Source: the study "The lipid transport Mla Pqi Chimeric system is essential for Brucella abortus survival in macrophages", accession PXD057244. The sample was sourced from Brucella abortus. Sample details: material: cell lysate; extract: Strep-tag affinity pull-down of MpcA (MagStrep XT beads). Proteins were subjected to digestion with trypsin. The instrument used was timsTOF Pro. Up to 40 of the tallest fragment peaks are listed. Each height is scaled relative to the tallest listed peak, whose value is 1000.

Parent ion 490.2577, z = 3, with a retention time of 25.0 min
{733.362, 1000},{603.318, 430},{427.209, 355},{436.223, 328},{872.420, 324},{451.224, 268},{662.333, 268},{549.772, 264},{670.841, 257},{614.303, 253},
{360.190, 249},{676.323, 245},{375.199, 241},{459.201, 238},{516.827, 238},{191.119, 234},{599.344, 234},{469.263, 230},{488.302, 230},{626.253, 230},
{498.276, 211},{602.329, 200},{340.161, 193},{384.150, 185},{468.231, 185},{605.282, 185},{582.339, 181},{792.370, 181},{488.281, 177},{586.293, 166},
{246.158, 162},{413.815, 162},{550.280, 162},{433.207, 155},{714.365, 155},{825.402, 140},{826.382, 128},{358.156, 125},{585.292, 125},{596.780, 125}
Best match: KLEDIHMNIEAR
P(correct): 0.99
Modifications: none
Molecular formula: C62H105N19O20S
Error: +0.6 ppm
Taxon: Brucella abortus
Precursor neutral mass: 1467.751 Da
Assignments: 733.362 -> y6, 603.318 -> b10-H2O++, 427.209 -> y7-NH3++, 662.333 -> y11-NH3++, 549.772 -> y9++, 670.841 -> y11++, 614.303 -> y10++, 360.190 -> b6-NH3++, 375.199 -> y3, 599.344 -> b5, 602.329 -> y5, 605.282 -> y10-H2O++, 488.281 -> y4, 246.158 -> y2, 585.292 -> y5-NH3